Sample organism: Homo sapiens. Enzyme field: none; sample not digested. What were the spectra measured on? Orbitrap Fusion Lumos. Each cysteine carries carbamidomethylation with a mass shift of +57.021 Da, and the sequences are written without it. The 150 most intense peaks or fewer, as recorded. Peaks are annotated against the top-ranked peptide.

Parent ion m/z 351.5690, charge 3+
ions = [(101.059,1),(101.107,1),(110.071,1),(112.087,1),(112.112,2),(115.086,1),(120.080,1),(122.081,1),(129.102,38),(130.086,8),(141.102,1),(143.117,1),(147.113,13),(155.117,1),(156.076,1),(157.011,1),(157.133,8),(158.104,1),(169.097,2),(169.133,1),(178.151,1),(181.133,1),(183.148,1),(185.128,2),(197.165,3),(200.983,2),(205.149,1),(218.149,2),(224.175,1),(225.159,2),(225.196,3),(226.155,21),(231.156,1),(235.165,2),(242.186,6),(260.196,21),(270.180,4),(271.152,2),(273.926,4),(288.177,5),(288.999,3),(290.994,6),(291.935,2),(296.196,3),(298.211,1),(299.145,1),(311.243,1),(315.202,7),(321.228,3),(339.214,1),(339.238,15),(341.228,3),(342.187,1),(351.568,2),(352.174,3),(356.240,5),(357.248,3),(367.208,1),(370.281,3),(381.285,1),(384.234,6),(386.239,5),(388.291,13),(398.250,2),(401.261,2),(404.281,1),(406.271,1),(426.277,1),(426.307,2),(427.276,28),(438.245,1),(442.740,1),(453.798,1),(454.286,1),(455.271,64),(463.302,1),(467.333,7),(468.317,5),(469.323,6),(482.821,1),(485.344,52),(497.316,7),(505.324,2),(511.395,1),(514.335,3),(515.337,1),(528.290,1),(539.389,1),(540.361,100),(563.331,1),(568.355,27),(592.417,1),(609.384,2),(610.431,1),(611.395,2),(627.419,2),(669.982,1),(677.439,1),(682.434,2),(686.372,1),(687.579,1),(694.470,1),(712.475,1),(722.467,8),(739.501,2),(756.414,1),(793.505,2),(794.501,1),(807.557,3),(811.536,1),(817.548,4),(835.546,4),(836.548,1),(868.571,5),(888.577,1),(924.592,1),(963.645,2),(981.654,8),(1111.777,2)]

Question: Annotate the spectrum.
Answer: 147.113 y1; 260.196 y2; 388.291 y3; 485.344 y4; 712.475 y7; 868.571 y8; 981.654 y9; 185.128 b2; 341.228 b3; 398.250 b4; 455.271 b5; 568.355 b6; 793.505 b8; 453.798 b9++; 129.102 y1-H2O; 130.086 y1-NH3; 370.281 y3-H2O; 467.333 y4-H2O; 468.317 y4-NH3; 426.277 y8-NH3++; 482.821 y9-NH3++; 438.245 b5-NH3; 888.577 b9-H2O; 157.133 a2; 427.276 a5; 540.361 a6; 351.568 precursor+++; 271.152 int RGG; 339.238 int LPK; 384.234 int IRGG; 101.107 immonium K; 112.087 immonium R-NH3

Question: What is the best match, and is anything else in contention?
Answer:
* AIRGGLPKLK	confident
Further peaks fit a co-eluting peptide: KLALLKAPAK [z=3] - 218.149 y2; 242.186 b2; 315.202 y3; 386.239 y4; 426.307 b4; 514.335 y5; 539.389 b5; 627.419 y6; 811.536 y8